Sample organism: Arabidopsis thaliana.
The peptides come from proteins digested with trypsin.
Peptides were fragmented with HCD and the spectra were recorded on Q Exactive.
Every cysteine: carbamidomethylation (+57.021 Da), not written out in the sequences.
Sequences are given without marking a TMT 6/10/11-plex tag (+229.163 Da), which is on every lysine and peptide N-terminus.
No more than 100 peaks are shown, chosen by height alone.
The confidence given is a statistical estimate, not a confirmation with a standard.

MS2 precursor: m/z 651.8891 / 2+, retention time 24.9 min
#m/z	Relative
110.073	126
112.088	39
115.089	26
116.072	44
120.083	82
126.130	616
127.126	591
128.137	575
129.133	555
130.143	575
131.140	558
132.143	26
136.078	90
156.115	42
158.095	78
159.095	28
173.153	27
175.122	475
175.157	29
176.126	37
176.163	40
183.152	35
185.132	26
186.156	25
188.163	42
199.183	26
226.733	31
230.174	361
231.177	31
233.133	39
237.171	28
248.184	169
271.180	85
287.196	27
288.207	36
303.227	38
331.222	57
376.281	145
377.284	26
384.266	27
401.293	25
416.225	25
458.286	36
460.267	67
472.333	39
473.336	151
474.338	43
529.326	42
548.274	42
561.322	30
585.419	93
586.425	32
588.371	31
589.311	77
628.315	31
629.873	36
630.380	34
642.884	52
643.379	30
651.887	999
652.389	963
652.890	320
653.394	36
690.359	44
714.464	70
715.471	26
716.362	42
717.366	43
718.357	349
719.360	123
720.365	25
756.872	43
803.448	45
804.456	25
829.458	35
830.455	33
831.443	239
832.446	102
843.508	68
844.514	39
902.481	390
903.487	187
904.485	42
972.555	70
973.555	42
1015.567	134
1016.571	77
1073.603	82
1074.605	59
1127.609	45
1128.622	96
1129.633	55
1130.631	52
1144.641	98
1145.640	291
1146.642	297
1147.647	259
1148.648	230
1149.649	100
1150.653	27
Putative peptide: TEEEIALLR
Chance of being right: 99%
Modified residues: only the fixed ones
Elemental formula: C54[13C]4H100N13[15N]O19
Mass error: +18.6 ppm
Intensity explained: 73%
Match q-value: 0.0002
Order not shown by the fragments: none
Peak annotations: 651.887 precursor++ | 652.389 precursor++ 13C | 126.130 reporter ion | 127.126 reporter ion | 128.137 reporter ion | 130.143 reporter ion | 131.140 reporter ion | 129.133 reporter ion | 175.122 y1 | 902.481 b6 | 230.174 cleaved tag | 718.357 b4 | 652.890 precursor++ 13C2 | 831.443 b5 | 903.487 b6 13C | 1015.567 b7 | 719.360 b4 13C | 832.446 b5 13C | 585.419 y5 | 271.180 y2-NH3 | 158.095 y1-NH3 | 1016.571 b7 13C | 589.311 b3 | 972.555 y8 | 714.464 y6 | 843.508 y7 | 460.267 b2 | 331.222 b1 | 642.884 precursor-H2O++ | 803.448 a5 | 690.359 a4 | 973.555 y8 13C | 904.485 b6 13C2 | 844.514 y7 13C | 112.088 immonium R-NH3 | 472.333 y4 | 303.227 a1 | 176.126 y1 13C | 653.394 precursor++ 13C3 | 288.207 y2 | 586.425 y5 13C | 231.177 cleaved tag 13C | 561.322 a3 | 643.379 precursor-H2O++ 13C | 384.266 y3-NH3 | 715.471 y6 13C | 132.143 reporter ion 13C | 185.132 int. IA | 401.293 y3 | 720.365 b4 13C2 | 804.456 a5 13C